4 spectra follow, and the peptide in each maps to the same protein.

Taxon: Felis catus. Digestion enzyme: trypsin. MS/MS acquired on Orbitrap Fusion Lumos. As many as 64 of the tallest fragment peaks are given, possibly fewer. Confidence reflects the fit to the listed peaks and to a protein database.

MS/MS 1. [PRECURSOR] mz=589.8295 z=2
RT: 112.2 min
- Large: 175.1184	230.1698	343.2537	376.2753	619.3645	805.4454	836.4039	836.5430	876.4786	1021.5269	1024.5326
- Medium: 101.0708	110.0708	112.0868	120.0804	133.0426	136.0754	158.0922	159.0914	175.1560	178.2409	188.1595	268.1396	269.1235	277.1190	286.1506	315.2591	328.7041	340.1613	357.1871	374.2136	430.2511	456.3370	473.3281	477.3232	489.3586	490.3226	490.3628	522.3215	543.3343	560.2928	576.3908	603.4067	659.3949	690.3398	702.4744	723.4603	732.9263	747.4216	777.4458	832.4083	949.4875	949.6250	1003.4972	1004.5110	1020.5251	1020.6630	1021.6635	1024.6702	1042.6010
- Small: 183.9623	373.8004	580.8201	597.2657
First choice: [+229.1629]-LFEWAQR, probability 99%
Fragment assignments:
230.1698 cleaved tag
619.3645 b3
343.2537 b1
805.4454 b4
175.1184 y1
836.4039 y6
876.4786 b5
560.2928 y4
315.2591 a1
120.0804 immonium F
159.0914 immonium W
286.1506 y2-NH3
777.4458 a4
490.3226 b2
101.0708 immonium Q
357.1871 y3-NH3
112.0868 immonium R-NH3
374.2136 y3
158.0922 y1-NH3
580.8201 p-H2O^2

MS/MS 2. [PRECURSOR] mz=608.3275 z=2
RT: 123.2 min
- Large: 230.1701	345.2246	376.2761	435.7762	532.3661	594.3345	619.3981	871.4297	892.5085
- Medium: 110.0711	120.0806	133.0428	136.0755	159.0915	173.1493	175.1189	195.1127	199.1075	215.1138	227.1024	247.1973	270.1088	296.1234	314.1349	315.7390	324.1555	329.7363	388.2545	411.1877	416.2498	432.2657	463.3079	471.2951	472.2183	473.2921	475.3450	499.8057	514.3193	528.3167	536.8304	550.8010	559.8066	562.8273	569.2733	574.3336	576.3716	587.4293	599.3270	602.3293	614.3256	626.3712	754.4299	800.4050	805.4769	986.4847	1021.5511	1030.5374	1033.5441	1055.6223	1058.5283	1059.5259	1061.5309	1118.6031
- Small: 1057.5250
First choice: [+229.1629]-WWPGDLGR, probability 90%
Fragment assignments:
230.1701 cleaved tag
345.2246 y3
871.4297 b5
416.2498 b1
602.3293 b2
614.3256 y6
800.4050 y7
599.3270 p-H2O^2
175.1189 y1
159.0915 immonium W
388.2545 a1
215.1138 y2-NH3
574.3336 a2

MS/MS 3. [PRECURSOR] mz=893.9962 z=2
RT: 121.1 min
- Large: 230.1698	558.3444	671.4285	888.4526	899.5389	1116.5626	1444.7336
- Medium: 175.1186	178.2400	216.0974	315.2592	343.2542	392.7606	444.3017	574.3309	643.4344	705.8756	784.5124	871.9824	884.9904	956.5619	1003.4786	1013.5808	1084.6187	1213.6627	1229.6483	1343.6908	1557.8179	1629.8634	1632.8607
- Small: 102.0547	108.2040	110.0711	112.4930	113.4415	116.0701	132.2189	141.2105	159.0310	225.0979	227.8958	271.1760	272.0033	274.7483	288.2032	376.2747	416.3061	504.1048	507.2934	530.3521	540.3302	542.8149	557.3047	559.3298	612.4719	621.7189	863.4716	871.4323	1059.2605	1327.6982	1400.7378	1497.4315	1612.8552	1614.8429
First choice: [+229.1629]-LTNILDGGAENTALR, probability 99%
Fragment assignments:
888.4526 y9
230.1698 cleaved tag
899.5389 b6
558.3444 b3
1444.7336 y14
1116.5626 y11
671.4285 b4
343.2542 b1
1003.4786 y10
315.2592 a1
784.5124 b5
175.1186 y1
574.3309 y5
643.4344 a4
884.9904 p-H2O^2
1343.6908 y13
1229.6483 y12
444.3017 b2
1013.5808 b8
1084.6187 b9
1213.6627 b10
216.0974 int. TN
956.5619 b7
557.3047 y5-NH3
530.3521 a3
871.4323 y9-NH3
1327.6982 b11
540.3302 b3-H2O
271.1760 y2-NH3
416.3061 a2
288.2032 y2
102.0547 immonium E

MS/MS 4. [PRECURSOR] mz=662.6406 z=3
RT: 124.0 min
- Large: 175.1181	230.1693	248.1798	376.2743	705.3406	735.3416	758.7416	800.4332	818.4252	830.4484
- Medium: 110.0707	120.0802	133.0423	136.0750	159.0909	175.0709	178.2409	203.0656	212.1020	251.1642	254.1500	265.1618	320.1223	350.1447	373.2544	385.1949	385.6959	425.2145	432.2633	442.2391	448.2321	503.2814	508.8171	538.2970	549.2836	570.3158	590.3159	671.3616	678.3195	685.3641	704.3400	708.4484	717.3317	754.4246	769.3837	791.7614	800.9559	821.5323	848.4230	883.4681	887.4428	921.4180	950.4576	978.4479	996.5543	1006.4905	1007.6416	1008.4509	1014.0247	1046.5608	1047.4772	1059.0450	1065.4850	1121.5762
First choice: [+229.1629]-AMASDLC[+57.0215]SWGTELC[+57.0215]R, probability 99%
Fragment assignments:
705.3406 b5
735.3416 y6
230.1693 cleaved tag
175.1181 y1
818.4252 b6
1008.4509 y8
159.0909 immonium W
921.4180 y7
133.0423 immonium C(cam)
1047.4772 b8-H2O
503.2814 b3
1065.4850 b8
678.3195 y5
717.3317 y6-H2O
448.2321 y3
950.4576 a7
590.3159 b4
978.4479 b7

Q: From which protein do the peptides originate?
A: Acyl-coenzyme A oxidase (ACOX2, A0ABI7YSE2).

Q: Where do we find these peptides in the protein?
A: LTNILDGGAENTALR (36-50), WWPGDLGR (190-197), AMASDLCSWGTELCR (395-409), LFEWAQR (649-655).

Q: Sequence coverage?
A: 7% of the protein: 45 of 681 residues.